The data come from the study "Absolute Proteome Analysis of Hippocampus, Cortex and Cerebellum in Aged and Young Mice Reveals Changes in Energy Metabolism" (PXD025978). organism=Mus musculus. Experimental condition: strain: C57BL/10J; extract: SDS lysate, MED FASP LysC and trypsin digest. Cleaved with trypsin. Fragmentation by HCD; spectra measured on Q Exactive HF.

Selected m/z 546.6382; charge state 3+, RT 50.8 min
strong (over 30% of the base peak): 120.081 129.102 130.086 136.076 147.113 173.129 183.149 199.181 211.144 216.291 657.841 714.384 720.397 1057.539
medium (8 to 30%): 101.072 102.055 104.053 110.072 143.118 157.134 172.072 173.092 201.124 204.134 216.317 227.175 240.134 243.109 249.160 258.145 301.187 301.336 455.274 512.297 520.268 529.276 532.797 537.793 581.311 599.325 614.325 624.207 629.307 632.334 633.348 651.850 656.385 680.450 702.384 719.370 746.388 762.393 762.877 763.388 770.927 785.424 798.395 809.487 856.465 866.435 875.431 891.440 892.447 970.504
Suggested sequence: PLLSGISNAEARQPGK, 99%
Mods: none
Elemental formula: C70H120N22O23
Precursor mass error: +1.9 ppm
Share of listed intensity explained: 42%
Bond coverage: 12 of 15
Species: Mus musculus
Measured neutral mass: 1636.893 Da
Order taken from the database: G5-I6, A11-Q13
Fragment assignments:
147.113 y1
204.134 y2
301.187 y3
656.385 y6
785.424 y7
856.465 y8
970.504 y9
1057.539 y10
529.276 y10²⁺
614.325 y12²⁺
657.841 y13²⁺
714.384 y14²⁺
770.927 y15²⁺
211.144 b2
129.102 y1-H2O
130.086 y1-NH3
520.268 y10-H2O²⁺
183.149 a2
240.134 LSG-H2O internal
258.145 LSG internal
101.072 imm. Q
102.055 imm. E